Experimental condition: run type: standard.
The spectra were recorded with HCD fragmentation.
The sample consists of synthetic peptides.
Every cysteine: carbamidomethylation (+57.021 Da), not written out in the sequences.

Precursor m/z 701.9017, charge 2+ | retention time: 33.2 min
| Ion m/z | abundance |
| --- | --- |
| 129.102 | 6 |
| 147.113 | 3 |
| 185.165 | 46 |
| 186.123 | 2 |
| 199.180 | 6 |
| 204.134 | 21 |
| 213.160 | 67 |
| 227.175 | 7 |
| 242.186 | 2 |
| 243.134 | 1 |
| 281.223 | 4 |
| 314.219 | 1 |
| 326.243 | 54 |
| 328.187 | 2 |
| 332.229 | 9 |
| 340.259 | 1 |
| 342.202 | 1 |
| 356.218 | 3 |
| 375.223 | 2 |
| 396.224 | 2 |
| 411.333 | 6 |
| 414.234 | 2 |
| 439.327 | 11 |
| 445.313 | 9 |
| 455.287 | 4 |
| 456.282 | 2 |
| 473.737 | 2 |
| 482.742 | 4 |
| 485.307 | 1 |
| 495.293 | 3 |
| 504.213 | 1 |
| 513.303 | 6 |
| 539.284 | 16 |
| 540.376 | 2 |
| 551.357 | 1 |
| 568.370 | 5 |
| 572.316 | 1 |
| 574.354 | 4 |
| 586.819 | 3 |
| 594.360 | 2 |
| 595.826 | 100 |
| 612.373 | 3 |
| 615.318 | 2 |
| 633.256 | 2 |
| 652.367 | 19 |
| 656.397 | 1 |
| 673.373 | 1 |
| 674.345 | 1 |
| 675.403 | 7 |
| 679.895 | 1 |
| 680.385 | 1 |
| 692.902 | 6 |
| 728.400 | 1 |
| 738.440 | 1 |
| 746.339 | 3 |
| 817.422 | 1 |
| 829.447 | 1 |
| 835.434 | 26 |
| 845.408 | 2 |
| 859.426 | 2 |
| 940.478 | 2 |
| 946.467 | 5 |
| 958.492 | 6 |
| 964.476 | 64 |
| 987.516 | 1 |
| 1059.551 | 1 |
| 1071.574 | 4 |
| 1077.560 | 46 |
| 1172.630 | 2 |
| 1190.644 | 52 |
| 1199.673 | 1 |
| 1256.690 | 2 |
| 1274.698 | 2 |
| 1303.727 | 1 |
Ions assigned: y1 +K (147.113), y2 +G (204.134), y3 +K (332.229), y4 +L (445.313), y5 +E (574.354), y6 +T (675.403), y7 +C (835.434), y8 +E (964.476), y8(2+) (482.742), y9 +I (1077.560), y9(2+) (539.284), y10 +L (1190.644), y10(2+) (595.826), y11 +I (1303.727), y11(2+) (652.367), b2 +VI (213.160), b3 +L (326.243), b4 +I (439.327), b5 +E (568.370), b6 +C (728.400), b7 +T (829.447), b8 +E (958.492), b9 +L (1071.574), b10 +K (1199.673), b11 +G (1256.690), y1-H2O (129.102), y2-H2O (186.123), y3-H2O (314.219), y7-H2O (817.422), y8-H2O (946.467), y8-H2O(2+) (473.737), y9-H2O (1059.551), y10-H2O (1172.630), y10-H2O(2+) (586.819), b8-H2O (940.478), a2 (185.165), a4 (411.333), a5 (540.376), precursor-H2O(2+) (692.902), internal-IL-CO (199.180), internal-IL (227.175), internal-LK (242.186), internal-IE (243.134), internal-ILI (340.259), internal-LIE (356.218), internal-IECT (504.213)
Hits:
  VILIECTELKGK (99%)
Theoretical neutral mass: 1401.7901 Da; Mass error: -0.9 ppm; Share of listed intensity explained: 92%; Measured neutral mass: 1401.789 Da; Order not fixed by the main ion series: none